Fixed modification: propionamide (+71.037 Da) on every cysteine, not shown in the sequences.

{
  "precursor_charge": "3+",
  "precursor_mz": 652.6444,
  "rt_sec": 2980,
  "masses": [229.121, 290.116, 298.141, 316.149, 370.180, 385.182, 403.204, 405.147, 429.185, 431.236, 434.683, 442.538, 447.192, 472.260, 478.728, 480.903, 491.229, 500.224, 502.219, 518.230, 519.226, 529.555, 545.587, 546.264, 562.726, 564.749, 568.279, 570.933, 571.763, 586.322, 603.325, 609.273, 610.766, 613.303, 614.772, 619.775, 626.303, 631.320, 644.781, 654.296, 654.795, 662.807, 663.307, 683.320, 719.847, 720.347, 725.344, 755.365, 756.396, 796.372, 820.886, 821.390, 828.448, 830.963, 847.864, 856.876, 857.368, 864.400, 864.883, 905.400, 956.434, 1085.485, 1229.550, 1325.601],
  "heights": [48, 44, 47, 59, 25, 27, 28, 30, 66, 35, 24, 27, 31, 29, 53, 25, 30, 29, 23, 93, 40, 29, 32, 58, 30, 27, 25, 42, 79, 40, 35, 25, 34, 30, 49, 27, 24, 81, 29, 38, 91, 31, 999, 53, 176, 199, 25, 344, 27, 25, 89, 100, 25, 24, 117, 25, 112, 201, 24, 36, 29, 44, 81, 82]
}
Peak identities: 229.12 b2; 290.12 int. SMA; 298.14 b3-H2O; 316.15 b3; 403.20 int. LSMA; 429.19 y6(2+); 431.24 y3; 447.19 b4; 478.73 y7(2+); 500.22 b5-H2O; 518.23 b5; 546.26 y4; 613.30 b6-H2O; 614.77 y10(2+); 631.32 b6; 654.30 y11-H2O(2+); 654.80 y11-NH3(2+); 663.31 y11(2+); 683.32 y5; 719.85 y12(2+); 720.35 y12(2+)+i; 755.37 y13(2+); 820.89 y14(2+); 821.39 y14(2+)+i; 857.37 y6; 864.40 y15(2+); 956.43 y7; 1325.60 y11
Possible sequences: {"DLSMALPSGQVCHDQQR": 0.99}
Formula: C79H130N26O28S2
Error: +6.4 ppm
Source protein: NCK-interacting protein with SH3 domain (NCKIPSD, Q9NZQ3)
Location: 365-381
Neutral mass: 1954.911 Da
Order taken from the database: D1-L2, S8-Q10, Q15-R17

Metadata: The sample analysed here came from Homo sapiens. Cortex homogenised, sarkosyl-insoluble fraction isolated by ultracentrifugation, FASP trypsin digestion with acrylamide alkylation, C18 desalting; nanoElute C18 90 min gradient on timsTOF Pro in DDA-PASEF mode. The sample: material: cerebral cortex; clinical group: Alzheimer disease; extract: sarkosyl-insoluble fraction. Proteins were digested with trypsin. The instrument used was timsTOF Pro.